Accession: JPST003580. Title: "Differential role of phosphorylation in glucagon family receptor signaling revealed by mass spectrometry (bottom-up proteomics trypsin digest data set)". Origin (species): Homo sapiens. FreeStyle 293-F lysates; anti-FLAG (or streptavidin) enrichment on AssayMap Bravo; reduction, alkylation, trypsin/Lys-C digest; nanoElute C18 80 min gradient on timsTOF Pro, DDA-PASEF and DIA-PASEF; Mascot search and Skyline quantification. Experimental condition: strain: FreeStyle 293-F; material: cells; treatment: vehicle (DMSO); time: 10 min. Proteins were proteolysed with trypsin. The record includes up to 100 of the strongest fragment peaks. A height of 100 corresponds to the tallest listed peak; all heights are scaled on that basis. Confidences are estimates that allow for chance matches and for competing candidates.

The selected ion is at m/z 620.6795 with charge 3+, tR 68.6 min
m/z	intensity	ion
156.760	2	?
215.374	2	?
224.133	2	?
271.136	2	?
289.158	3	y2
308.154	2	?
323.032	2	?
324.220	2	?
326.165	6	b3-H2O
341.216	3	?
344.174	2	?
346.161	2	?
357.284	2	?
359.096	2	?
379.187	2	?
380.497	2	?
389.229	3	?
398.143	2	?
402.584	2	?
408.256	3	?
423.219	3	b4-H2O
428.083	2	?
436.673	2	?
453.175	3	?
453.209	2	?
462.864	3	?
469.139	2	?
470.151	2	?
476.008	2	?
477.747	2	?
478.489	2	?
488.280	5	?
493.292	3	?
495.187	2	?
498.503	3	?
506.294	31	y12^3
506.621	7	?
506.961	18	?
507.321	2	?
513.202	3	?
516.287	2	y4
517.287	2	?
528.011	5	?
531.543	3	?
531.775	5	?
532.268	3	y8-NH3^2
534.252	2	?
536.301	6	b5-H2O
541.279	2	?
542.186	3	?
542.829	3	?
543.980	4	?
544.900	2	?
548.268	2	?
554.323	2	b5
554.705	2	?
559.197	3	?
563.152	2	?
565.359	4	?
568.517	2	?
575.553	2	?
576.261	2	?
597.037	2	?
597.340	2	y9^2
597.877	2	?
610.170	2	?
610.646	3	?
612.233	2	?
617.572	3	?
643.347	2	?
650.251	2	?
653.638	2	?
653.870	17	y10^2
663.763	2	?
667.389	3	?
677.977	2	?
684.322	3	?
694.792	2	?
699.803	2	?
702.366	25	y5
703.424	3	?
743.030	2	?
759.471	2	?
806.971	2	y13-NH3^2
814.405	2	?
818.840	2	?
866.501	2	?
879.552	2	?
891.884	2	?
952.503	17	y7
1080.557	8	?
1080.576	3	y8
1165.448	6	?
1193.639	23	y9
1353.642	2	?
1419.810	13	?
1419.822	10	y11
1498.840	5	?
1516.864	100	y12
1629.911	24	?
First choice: ETLPLLLQHLWQVNR
Posterior probability: 99%
Chemical formula: C86H138N24O22 | Monoisotopic mass: 1859.0418 Da | Explained intensity: 49% | Cleavages seen: 9 of 14 | Species: Homo sapiens